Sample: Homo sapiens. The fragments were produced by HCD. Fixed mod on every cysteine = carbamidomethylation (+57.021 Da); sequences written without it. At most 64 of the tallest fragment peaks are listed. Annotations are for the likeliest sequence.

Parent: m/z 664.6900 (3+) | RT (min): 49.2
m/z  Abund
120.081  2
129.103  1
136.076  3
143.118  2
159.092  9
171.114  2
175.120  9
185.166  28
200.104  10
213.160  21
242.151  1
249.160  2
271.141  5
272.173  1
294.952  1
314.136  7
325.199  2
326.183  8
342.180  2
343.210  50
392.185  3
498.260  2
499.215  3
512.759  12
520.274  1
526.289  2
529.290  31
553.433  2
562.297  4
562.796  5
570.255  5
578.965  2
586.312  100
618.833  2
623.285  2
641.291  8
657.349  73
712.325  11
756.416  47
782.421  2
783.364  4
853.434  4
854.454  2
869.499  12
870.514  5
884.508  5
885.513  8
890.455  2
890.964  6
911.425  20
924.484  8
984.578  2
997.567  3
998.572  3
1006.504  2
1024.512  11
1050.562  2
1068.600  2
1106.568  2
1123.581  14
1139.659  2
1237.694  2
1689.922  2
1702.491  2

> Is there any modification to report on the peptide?
No reportable modification.

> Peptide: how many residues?
The peptide has 20 residues.

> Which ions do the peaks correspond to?
* 175.120 = y1+
* 343.210 = y3+
* 529.290 = y4+
* 586.312 = y5+
* 657.349 = y6+
* 756.416 = y7+
* 869.499 = y8+
* 997.567 = y9+
* 1068.600 = y10+
* 890.455 = y18++
* 213.160 = b2+
* 526.289 = b5+
* 853.434 = b9+
* 924.484 = b10+
* 1123.581 = b12+
* 325.199 = y3-H2O+
* 326.183 = y3-NH3+
* 185.166 = a2+
* 143.118 = int. VA-CO
* 171.114 = int. VA
* 200.104 = int. QA
* 242.151 = int. QL
* 271.141 = int. QAA
* 314.136 = int. PTD
* 342.180 = int. QAAA
* 499.215 = int. PTDGQ
* 570.255 = int. PTDGQA
* 159.092 = W immonium
* 998.572 = y9+ isotope

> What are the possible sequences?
{"VLPTDGQAAAAQLVAGWPAR": "probable"}